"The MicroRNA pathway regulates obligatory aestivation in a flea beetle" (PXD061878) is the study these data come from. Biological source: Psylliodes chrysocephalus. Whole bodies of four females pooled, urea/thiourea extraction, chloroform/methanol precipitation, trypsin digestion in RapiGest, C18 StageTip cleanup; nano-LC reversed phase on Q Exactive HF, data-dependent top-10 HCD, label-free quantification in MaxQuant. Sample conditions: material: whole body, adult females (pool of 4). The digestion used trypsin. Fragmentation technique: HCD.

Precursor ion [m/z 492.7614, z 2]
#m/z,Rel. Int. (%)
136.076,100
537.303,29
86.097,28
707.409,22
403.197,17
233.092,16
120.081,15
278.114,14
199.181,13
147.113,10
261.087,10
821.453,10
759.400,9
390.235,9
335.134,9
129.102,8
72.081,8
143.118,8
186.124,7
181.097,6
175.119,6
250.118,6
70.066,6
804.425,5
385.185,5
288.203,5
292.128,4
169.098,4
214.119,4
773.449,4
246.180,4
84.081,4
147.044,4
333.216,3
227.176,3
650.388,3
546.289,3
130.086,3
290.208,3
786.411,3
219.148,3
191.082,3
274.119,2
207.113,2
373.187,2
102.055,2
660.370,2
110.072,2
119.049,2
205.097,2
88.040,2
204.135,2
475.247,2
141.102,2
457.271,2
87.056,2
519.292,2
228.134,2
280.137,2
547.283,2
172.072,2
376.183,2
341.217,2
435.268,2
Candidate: YNGIFGSVK
Chance of being right: 0.99
Chemical formula: C46H69N11O13 | Theoretical neutral mass: 983.5076 Da | Bonds covered: 8 of 8 | Protein's organism: Psylliodes chrysocephalus | Neutral mass: 983.508 Da
Ion assignments: 147.113 (y1), 246.180 (y2), 333.216 (y3), 390.235 (y4), 537.303 (y5), 650.388 (y6), 707.409 (y7), 821.453 (y8), 278.114 (b2), 335.134 (b3), 129.102 (y1-H2O), 130.086 (y1-NH3), 519.292 (y5-H2O), 804.425 (y8-NH3), 261.087 (b2-NH3), 250.118 (a2), 172.072 (int. NG), 205.097 (int. FG), 274.119 (int. FGS-H2O), 292.128 (int. FGS), 72.081 (imm(V)), 84.081 (imm(K-NH3)), 86.097 (imm(L/I)), 87.056 (imm(N)), 120.081 (imm(F)), 136.076 (imm(Y))